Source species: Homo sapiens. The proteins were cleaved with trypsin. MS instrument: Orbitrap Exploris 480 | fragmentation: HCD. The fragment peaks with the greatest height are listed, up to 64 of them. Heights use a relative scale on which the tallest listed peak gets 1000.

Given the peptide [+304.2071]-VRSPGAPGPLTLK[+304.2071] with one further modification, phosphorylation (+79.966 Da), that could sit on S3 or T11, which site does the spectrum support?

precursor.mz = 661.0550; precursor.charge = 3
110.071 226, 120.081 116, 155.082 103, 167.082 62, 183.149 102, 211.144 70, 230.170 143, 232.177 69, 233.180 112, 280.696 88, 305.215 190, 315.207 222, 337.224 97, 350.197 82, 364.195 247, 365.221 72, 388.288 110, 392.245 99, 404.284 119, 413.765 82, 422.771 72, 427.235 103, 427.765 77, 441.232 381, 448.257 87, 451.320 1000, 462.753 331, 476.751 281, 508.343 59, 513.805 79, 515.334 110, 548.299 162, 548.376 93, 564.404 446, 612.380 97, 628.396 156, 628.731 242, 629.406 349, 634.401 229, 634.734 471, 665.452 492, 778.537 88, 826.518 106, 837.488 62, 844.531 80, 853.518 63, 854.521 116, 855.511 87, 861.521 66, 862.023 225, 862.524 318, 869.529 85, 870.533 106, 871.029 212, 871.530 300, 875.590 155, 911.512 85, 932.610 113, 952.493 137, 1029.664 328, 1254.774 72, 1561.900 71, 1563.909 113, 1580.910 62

ion(s): b5^2+ at 441.232, y3 at 665.452 and y7 at 1029.664 | fits: S3 | does not fit: T11. The modification lies on S3, hence [+304.2071]-VRS[+79.9663]PGAPGPLTLK[+304.2071].

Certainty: secure
Interpreted peaks:
int. PG	155.082
int. PL-CO	183.149
int. PL	211.144
b2^2+	280.696
whole tag	305.215
b3-H3PO4^2+	315.207
b3^2+	364.195
int. PGPL	365.221
b5-H3PO4^2+	392.245
b1	404.284
b6-H3PO4^2+	427.765
b5^2+	441.232
y1	451.320
b6^2+	476.751
y7^2+	515.334
y2	564.404
p-H3PO4^3+	628.396
p-H3PO4^3+ isotope	628.731
b3-H3PO4	629.406
y3	665.452
y4	778.537
b6-H3PO4	854.521
y5	875.590
y6	932.610
b6	952.493
y7	1029.664
y10	1254.774